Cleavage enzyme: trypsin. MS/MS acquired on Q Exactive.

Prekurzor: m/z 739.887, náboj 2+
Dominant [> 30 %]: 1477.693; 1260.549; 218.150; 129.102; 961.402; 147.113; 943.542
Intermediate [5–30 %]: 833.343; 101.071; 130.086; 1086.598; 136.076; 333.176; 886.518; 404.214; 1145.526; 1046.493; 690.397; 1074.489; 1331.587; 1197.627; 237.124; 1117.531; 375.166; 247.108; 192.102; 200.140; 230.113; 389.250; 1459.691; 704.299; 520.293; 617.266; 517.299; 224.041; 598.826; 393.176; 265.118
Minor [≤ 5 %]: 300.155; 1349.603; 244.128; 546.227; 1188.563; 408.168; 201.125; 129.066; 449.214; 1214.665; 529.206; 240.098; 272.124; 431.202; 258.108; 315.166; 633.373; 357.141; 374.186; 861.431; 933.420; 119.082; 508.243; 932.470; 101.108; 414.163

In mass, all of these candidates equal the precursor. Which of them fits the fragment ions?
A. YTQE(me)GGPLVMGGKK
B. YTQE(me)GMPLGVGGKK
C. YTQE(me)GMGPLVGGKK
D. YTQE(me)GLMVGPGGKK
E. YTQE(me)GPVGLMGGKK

The peptide is YTQE(me)GPVGLMGGKK (E). The counts of b and y ions that match are 9 for A, 8 for B, 8 for C, 8 for D and 11 for E.

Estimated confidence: 90%
Annotated peaks: {"147.113": "y1", "389.250": "y4", "520.293": "y5", "633.373": "y6", "690.397": "y7", "886.518": "y9", "943.542": "y10", "1086.598": "y11", "1214.665": "y12", "265.118": "b2", "393.176": "b3", "129.102": "y1-H2O", "130.086": "y1-NH3", "1197.627": "y12-NH3", "598.826": "y12-H2O 2+", "247.108": "b2-H2O", "375.166": "b3-H2O", "237.124": "a2", "374.186": "int MGGK", "101.071": "imm Q", "101.108": "imm K", "136.076": "imm Y"}